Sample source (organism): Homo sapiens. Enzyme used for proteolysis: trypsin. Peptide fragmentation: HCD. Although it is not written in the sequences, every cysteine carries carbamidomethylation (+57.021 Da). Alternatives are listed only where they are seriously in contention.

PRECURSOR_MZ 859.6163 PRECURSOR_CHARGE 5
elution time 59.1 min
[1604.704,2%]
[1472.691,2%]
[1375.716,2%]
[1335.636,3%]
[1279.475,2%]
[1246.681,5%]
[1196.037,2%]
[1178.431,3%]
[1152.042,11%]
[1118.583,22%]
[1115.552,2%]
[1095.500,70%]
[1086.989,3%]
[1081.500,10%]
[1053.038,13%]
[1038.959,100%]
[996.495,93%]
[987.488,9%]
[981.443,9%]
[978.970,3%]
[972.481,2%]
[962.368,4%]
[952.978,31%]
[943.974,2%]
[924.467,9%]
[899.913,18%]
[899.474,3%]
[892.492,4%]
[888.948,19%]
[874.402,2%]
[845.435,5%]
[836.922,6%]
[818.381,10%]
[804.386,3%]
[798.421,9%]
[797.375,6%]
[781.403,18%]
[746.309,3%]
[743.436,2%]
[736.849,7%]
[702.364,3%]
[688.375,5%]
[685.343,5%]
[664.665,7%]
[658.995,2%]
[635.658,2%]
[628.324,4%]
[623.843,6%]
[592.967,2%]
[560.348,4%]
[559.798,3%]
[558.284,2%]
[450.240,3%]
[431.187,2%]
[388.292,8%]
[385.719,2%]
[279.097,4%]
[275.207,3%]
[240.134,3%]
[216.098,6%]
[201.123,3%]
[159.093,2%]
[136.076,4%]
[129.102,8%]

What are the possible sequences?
{"GRWVEGITSEGYHYYYDLISGASQWEKPEGFQGDLKK": "99%"}

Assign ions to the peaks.
y2 275.207
y3 388.292
y8 892.492
y10 1118.583
y10(2+) 559.798
y11 1246.681
y11(2+) 623.843
y12 1375.716
y13(2+) 781.403
y14(2+) 845.435
y15(2+) 888.948
y15(3+) 592.967
y16(2+) 924.467
y17(2+) 952.978
y17(3+) 635.658
y18(2+) 996.495
y18(3+) 664.665
y19(2+) 1053.038
y19(3+) 702.364
b5 628.324
b6 685.343
b7 798.421
b8 899.474
b8(2+) 450.240
b10 1115.552
b10(2+) 558.284
b12 1335.636
b13 1472.691
b13(2+) 736.849
b14(2+) 818.381
b15(2+) 899.913
b16(2+) 981.443
b17(2+) 1038.959
b18(2+) 1095.500
b19(2+) 1152.042
b20(3+) 797.375
y1-18 129.102
y14-17(2+) 836.922
y17-18(2+) 943.974
y18-18(2+) 987.488
b18-17(2+) 1086.989
int IS 201.123
int SQ 216.098
int YD 279.097
Imm-Y 136.076
Imm-W 159.093

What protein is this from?
WW domain-binding protein 4 (WBP4, O75554), residues 126 to 162.

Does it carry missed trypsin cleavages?
Uncut after R2 and K36; total 2.

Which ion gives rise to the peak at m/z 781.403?
Identity of m/z 781.403: y13(2+) - the last 13 residues (WEKPEGFQGDLKK), charge 2+.